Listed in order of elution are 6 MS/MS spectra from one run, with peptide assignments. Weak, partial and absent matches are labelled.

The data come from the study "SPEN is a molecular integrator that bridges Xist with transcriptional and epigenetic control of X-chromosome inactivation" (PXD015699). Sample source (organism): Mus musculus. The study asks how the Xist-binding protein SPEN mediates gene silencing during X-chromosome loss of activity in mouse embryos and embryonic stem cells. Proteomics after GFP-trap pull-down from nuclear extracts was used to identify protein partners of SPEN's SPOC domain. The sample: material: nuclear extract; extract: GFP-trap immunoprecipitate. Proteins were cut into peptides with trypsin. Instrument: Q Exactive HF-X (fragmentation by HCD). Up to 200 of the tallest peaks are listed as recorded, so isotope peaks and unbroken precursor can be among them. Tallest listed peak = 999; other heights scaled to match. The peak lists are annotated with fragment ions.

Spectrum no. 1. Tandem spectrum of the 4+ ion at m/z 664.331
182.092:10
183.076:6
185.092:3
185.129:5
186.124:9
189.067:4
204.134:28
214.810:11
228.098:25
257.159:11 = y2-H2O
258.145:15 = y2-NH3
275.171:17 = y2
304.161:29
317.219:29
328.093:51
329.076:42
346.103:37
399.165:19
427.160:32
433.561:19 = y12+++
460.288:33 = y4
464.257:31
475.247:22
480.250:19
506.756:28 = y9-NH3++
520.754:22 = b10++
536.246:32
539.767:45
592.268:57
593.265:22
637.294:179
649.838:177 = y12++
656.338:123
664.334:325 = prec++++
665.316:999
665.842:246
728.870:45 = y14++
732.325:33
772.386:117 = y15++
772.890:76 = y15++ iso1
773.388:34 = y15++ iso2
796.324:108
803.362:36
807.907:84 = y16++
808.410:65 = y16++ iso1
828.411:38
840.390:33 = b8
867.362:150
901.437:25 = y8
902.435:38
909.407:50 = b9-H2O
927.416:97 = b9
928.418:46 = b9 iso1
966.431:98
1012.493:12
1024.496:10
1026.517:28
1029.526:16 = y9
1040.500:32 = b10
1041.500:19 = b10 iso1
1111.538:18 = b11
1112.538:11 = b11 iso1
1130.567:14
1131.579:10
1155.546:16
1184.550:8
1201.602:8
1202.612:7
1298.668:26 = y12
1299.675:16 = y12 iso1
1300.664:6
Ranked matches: {"ATPRPDSN(+0.98)SLASSAPATKDNPDGKQK": "80%", "none of these": "20%"}
Precursor neutral mass: 2653.295 Da

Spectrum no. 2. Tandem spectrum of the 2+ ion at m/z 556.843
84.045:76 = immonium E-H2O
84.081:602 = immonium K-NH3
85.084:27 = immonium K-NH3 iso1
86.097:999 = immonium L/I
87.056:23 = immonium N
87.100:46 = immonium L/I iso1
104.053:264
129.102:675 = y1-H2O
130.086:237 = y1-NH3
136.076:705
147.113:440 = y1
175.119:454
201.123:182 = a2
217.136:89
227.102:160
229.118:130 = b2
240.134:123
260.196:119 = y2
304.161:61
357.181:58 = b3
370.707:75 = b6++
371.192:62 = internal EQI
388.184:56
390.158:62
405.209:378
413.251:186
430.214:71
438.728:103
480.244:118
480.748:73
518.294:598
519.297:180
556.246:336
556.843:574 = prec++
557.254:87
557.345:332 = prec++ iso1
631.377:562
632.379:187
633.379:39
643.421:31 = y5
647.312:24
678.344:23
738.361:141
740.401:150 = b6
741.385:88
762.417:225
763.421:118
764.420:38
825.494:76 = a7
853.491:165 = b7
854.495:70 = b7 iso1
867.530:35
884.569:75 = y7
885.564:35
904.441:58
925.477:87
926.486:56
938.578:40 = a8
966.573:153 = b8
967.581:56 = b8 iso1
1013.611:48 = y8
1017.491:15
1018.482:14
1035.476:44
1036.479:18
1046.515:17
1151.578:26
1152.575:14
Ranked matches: {"VEQIRNILK": "99%"}
Chemical formula: C49H89N15O14; Share of listed intensity explained: 48%; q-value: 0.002; Precursor neutral mass: 1111.671 Da

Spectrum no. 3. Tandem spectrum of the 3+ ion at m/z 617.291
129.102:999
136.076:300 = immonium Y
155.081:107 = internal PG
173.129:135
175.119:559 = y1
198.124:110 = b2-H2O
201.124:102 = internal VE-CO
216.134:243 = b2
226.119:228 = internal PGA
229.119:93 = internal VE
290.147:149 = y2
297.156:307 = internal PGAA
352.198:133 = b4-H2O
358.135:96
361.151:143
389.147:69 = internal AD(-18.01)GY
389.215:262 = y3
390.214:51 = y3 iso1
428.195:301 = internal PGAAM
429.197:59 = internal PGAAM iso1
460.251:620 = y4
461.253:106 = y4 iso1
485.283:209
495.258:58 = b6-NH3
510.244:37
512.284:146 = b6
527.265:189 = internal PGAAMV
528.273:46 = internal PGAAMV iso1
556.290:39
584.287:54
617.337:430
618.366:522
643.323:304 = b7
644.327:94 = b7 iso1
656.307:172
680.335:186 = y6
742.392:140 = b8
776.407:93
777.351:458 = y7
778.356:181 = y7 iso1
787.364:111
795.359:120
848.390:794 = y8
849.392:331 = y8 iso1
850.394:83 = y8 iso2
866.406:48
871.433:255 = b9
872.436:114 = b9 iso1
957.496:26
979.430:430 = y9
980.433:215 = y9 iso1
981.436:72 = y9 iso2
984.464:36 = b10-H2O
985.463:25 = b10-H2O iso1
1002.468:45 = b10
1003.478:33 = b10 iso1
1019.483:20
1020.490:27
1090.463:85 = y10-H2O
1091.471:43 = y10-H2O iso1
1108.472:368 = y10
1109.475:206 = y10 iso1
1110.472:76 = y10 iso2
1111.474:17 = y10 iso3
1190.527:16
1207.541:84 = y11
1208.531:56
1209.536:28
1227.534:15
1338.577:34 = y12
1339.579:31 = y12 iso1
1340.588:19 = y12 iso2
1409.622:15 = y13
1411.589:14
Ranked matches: {"SKPGAAMVEMAD(-18.01)GYAVDR": "90%"}
Chemical formula: C78H124N22O26S2; Share of listed intensity explained: 73%; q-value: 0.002; Precursor neutral mass: 1848.851 Da

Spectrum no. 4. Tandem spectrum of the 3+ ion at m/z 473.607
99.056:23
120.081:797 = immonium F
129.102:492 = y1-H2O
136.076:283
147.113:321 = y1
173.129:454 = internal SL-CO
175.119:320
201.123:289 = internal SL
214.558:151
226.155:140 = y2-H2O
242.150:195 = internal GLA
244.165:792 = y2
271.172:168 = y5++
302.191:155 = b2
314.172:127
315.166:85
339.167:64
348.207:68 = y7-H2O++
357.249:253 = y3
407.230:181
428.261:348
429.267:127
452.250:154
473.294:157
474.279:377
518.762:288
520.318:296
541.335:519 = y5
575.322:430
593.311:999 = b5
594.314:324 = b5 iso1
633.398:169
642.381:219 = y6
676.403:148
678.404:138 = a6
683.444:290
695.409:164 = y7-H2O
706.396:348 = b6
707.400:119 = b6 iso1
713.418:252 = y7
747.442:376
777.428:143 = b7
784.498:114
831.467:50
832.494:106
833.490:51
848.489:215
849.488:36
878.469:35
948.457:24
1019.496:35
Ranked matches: {"K(+42.05)MFSGLATPSLPK": "80%", "none of these": "20%"}
Precursor neutral mass: 1417.799 Da

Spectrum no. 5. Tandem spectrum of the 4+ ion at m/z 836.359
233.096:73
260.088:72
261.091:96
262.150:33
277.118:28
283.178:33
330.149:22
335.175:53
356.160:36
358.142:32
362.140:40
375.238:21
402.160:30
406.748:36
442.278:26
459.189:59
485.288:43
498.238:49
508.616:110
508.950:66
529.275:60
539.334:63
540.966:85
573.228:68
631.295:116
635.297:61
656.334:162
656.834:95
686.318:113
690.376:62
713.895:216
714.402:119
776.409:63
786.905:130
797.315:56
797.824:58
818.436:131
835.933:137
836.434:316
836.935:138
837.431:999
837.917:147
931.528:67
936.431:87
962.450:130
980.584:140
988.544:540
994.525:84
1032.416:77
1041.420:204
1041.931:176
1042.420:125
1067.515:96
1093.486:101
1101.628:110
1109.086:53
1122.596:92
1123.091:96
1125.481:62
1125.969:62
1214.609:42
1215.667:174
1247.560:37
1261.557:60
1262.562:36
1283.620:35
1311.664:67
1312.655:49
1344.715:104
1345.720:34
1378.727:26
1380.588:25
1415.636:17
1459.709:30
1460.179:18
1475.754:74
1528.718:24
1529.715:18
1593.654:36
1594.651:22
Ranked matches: no confident match
Precursor neutral mass: 3341.407 Da

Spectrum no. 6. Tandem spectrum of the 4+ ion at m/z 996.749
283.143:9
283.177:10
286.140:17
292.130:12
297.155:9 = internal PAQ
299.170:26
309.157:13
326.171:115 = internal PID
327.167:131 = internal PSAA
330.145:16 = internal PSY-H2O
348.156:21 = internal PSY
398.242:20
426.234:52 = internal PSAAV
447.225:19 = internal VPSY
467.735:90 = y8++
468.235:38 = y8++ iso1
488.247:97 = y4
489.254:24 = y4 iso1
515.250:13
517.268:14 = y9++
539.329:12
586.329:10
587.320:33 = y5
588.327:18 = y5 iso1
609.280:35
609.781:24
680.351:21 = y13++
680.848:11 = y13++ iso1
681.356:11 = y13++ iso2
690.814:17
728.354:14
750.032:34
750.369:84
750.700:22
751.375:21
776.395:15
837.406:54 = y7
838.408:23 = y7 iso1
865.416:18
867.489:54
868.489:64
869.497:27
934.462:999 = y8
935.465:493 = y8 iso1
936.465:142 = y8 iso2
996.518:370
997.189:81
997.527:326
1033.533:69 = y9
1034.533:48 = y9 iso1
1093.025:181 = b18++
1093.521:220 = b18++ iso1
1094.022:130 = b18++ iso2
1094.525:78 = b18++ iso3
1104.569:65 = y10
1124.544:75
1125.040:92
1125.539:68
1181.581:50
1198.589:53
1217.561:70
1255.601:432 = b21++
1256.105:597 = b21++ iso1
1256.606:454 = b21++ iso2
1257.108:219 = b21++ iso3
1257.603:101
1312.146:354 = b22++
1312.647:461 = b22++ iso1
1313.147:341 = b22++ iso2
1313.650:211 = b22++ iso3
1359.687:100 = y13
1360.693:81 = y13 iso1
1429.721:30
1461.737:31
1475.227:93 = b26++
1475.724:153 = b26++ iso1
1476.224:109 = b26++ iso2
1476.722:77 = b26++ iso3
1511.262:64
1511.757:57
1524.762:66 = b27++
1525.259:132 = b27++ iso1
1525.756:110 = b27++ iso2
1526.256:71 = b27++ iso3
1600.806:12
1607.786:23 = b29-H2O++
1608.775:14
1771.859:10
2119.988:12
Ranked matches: {"VYPAQSYTREEMFRESPIPIDIPSAAVPSYVPESR at M+2": "90%"}
Chemical formula: C179H273N45O56S; Share of listed intensity explained: 78%; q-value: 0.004; Precursor neutral mass: 3982.967 Da (M+2 peak)